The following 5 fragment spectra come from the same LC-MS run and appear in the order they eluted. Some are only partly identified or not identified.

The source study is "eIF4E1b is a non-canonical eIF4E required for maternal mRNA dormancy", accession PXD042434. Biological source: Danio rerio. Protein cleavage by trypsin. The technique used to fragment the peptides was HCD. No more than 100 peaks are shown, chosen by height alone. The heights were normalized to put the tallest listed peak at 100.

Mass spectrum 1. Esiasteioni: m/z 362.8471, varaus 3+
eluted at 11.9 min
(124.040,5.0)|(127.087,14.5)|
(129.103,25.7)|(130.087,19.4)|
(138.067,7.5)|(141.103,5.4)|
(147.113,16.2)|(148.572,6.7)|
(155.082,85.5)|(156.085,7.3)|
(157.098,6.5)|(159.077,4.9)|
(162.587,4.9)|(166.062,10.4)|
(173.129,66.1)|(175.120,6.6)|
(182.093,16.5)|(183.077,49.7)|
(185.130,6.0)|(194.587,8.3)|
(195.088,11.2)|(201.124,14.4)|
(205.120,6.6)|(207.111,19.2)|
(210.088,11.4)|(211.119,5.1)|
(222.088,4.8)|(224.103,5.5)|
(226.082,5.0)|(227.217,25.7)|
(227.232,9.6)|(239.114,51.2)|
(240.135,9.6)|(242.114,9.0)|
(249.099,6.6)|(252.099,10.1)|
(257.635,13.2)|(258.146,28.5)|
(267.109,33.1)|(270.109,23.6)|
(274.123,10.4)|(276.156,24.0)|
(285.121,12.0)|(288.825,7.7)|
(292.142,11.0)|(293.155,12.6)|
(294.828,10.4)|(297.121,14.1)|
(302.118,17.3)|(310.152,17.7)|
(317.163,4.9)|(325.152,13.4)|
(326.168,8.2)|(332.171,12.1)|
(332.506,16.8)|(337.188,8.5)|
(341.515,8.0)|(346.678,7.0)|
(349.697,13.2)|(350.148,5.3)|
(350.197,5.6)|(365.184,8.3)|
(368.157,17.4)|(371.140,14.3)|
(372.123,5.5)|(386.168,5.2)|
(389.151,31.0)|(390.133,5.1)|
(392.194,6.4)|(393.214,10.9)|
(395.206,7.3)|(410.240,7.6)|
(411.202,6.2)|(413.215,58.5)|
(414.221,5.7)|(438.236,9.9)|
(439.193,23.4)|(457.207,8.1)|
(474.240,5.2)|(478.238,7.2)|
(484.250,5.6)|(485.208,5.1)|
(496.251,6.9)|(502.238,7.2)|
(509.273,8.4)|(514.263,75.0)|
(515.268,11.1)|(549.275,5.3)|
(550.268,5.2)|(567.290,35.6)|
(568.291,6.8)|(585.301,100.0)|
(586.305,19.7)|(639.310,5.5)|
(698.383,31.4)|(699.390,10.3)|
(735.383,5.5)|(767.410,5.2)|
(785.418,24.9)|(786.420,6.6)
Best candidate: M(+15.99)T(-18.01)ASLATHEK (confidence 0.85); alternatively other (confidence 0.15)
Observed mass: 1085.519 Da
Peak identities: y1 (147.113), y2 (276.156), y3 (413.215), y3²⁺ (207.111), y4 (514.263), y4²⁺ (257.635), y5 (585.301), y5²⁺ (293.155), y6 (698.383), y6²⁺ (349.697), y7 (785.418), y7²⁺ (393.214), b3 (302.118), b4 (389.151), b5 (502.238), y1-H2O (129.103), y1-NH3 (130.087), y2-H2O (258.146), y3-H2O (395.206), y4-H2O (496.251), y5-H2O (567.290), y7-H2O (767.410), b4-CH4SO (325.152), b4-H2O (371.140), b5-CH4SO (438.236), b6-CH4SO (509.273), a3 (274.123), a5 (474.240), precursor-CH4SO³⁺ (341.515), int T(-18.01)AS-H2O (224.103), int T(-18.01)AS (242.114), int ATH-H2O (292.142), int ATH (310.152), int THE-H2O (350.148), int THE (368.157), int ATHE (439.193), y6²⁺ 13C (350.197), y3 13C (414.221), y4 13C (515.268), y5-H2O 13C (568.291), y5 13C (586.305), y6 13C (699.390), y7 13C (786.420)

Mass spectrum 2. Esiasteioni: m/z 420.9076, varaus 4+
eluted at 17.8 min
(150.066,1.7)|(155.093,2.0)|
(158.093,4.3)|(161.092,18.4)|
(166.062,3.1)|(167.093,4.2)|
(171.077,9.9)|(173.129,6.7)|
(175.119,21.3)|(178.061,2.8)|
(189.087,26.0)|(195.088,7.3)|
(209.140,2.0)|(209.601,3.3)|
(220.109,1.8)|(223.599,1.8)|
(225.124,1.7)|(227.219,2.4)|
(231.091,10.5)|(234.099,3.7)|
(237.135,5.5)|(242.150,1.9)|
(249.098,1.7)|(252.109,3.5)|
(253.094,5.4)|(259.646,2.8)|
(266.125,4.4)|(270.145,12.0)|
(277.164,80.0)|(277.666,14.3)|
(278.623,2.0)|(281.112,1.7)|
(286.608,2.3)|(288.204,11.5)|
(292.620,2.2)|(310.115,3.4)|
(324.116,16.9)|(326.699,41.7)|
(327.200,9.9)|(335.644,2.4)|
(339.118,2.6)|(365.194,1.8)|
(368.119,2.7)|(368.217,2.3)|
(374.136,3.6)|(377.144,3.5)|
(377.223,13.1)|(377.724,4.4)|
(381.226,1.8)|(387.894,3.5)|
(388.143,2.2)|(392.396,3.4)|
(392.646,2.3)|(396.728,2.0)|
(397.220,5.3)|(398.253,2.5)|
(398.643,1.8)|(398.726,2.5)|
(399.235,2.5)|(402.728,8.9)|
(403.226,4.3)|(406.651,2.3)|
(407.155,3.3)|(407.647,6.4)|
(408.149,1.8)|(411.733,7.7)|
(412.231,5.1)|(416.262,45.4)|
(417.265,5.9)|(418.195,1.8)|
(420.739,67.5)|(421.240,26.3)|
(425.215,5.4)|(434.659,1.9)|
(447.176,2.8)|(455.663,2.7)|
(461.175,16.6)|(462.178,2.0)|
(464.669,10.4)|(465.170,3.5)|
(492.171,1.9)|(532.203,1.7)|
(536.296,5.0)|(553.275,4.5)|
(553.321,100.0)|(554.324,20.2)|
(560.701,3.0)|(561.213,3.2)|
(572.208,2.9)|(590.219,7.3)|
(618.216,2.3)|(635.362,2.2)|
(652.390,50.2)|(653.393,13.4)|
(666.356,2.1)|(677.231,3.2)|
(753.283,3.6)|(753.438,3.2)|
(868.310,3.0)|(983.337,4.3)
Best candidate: GGHGHDHDDYEHC[+45.9877]R (confidence 0.90)
Observed mass: 1679.601 Da
Peak identities: y1 (175.119), y2 (324.116), y3 (461.175), y3²⁺ (231.091), y4 (590.219), y5 (753.283), y5²⁺ (377.144), y6 (868.310), y6²⁺ (434.659), y7 (983.337), y7²⁺ (492.171), y8²⁺ (560.701), y8³⁺ (374.136), y9²⁺ (618.216), y12⁴⁺ (392.396), y13⁴⁺ (406.651), b3 (252.109), b5²⁺ (223.599), b6 (561.213), b6²⁺ (281.112), b8²⁺ (407.155), b9²⁺ (464.669), b9³⁺ (310.115), y1-NH3 (158.093), y4-H2O (572.208), y4-H2O²⁺ (286.608), b3-H2O (234.099), b9-H2O²⁺ (455.663), int DHD (368.119), int HGHD (447.176), y12⁴⁺ 13C (392.646), y3 13C (462.178), b9²⁺ 13C (465.170)

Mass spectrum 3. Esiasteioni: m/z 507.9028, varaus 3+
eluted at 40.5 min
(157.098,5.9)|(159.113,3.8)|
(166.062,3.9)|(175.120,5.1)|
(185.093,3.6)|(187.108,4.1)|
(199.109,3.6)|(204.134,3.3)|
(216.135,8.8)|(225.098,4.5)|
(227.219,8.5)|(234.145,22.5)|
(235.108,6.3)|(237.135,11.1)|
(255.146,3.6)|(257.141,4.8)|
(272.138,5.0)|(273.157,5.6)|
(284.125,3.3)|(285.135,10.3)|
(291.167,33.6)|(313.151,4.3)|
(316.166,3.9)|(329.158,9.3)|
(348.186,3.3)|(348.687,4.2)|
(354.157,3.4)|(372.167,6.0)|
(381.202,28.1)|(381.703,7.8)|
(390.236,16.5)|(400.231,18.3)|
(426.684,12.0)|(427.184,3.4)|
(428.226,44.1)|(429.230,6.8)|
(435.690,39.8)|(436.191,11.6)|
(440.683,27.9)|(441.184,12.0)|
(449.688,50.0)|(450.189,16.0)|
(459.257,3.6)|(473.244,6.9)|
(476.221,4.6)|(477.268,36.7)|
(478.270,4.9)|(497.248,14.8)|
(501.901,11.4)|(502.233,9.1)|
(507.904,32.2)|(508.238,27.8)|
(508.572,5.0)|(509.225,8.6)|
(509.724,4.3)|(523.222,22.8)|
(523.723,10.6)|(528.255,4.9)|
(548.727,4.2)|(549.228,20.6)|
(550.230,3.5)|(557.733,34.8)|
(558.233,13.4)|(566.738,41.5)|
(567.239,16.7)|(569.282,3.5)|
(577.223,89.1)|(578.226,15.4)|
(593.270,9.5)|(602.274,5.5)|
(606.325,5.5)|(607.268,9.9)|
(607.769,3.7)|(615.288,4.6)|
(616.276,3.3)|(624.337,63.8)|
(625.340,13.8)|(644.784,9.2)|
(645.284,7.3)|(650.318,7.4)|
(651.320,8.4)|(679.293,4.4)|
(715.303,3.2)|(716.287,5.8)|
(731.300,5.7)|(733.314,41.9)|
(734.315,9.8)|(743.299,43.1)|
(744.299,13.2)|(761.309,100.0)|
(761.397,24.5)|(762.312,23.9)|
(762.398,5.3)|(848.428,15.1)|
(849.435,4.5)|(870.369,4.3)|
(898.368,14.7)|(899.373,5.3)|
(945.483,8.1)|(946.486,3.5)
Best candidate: RN[+0.9840]GVC[+45.9877]PSHFSVGSK (confidence 0.90)
Protein: Small ribosomal subunit protein eS19 (rps19, A0A0R4IJ49)
Observed mass: 1520.687 Da
Peak identities: y2 (234.145), y3 (291.167), y4 (390.236), y5 (477.268), y6 (624.337), y7 (761.397), y7²⁺ (381.202), y8 (848.428), y9 (945.483), y9²⁺ (473.244), b2 (272.138), b3 (329.158), b4 (428.226), b5 (577.223), b7 (761.309), b8 (898.368), b8²⁺ (449.688), b9²⁺ (523.222), b10²⁺ (566.738), b11²⁺ (616.276), b12²⁺ (644.784), y2-H2O (216.135), y3-H2O (273.157), y4-NH3²⁺ (187.108), y5-H2O (459.257), y6-H2O (606.325), b7-H2O (743.299), b8-H2O²⁺ (440.683), b10-H2O²⁺ (557.733), b11-H2O²⁺ (607.268), b13-H2O²⁺ (679.293), a4 (400.231), a5 (549.228), a7 (733.314), a8 (870.369), precursor-H2O³⁺ (501.901), precursor³⁺ (507.904), int GV (157.098), int PS (185.093), int SH (225.098), int FS (235.108), int HF-CO (257.141), int HF (285.135), int SHF-H2O (354.157), int SHF (372.167), y7²⁺ 13C (381.703), b4 13C (429.230), b8-H2O²⁺ 13C (441.184), b8²⁺ 13C (450.189), y5 13C (478.270), precursor-H2O³⁺ 13C (502.233), precursor³⁺ 13C (508.238), precursor³⁺ 13C2 (508.572), b9²⁺ 13C (523.723), a5 13C (550.230), b10-H2O²⁺ 13C (558.233), b10²⁺ 13C (567.239), b5 13C (578.226), b11-H2O²⁺ 13C (607.769), y6 13C (625.340), b12²⁺ 13C (645.284), a7 13C (734.315), b7-H2O 13C (744.299), b7 13C (762.312), y7 13C (762.398), y8 13C (849.435), b8 13C (899.373), y9 13C (946.486)

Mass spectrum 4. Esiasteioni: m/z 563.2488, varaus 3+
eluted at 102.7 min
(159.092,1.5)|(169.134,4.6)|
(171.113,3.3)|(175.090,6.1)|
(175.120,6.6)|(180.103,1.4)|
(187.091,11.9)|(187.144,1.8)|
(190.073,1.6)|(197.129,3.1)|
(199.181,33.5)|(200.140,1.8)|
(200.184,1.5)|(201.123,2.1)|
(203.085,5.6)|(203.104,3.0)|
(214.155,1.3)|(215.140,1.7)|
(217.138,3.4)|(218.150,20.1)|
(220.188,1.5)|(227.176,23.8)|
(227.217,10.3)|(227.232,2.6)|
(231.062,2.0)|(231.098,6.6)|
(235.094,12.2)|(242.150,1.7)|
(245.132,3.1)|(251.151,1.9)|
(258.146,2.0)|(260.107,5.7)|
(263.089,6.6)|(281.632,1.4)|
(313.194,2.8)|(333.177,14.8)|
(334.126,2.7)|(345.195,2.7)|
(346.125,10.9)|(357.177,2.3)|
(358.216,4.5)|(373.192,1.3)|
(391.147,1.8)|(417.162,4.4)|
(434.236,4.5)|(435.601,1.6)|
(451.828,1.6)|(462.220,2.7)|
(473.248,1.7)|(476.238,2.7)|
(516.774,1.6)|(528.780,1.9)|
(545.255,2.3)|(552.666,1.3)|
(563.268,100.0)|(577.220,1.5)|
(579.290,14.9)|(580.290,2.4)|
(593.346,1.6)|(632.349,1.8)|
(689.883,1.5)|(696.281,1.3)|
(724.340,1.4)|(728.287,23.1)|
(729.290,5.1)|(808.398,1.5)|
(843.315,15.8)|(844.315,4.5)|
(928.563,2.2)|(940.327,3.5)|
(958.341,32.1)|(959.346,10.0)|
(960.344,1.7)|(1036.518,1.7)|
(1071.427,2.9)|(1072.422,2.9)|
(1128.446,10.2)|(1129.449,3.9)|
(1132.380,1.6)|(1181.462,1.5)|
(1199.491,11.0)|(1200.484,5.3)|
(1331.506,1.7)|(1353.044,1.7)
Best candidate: unassigned
Observed mass: 1686.725 Da

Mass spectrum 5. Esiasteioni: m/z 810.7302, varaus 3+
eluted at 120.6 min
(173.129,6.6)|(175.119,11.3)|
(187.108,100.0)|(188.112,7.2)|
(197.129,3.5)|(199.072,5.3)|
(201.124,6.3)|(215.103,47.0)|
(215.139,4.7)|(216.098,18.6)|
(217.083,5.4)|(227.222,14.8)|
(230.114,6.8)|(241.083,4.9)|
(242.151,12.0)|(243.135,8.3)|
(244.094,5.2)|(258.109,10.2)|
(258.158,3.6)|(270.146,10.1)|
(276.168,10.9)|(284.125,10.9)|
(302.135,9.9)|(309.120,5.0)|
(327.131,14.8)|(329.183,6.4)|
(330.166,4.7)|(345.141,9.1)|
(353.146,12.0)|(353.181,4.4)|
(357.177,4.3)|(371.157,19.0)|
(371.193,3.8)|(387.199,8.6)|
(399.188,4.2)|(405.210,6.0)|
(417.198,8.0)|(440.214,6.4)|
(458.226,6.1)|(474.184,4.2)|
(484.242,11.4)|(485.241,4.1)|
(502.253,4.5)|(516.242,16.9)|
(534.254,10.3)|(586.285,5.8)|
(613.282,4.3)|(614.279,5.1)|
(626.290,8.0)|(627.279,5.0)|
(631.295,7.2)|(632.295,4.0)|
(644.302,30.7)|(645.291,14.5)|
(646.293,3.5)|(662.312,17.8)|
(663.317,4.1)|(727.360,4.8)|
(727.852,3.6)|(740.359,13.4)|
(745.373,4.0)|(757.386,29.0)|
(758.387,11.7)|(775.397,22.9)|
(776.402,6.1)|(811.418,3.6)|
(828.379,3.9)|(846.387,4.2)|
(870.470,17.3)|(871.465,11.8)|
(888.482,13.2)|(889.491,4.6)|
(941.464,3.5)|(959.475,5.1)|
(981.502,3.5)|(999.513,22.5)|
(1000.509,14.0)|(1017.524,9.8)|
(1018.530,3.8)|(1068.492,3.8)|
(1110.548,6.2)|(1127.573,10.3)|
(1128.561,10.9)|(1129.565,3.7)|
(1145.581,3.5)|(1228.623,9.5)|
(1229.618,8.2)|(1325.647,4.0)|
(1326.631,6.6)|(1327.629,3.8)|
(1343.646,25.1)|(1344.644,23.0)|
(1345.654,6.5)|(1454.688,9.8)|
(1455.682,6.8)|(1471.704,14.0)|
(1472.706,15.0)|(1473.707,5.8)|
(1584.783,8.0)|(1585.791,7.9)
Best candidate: unassigned
Observed mass: 2429.169 Da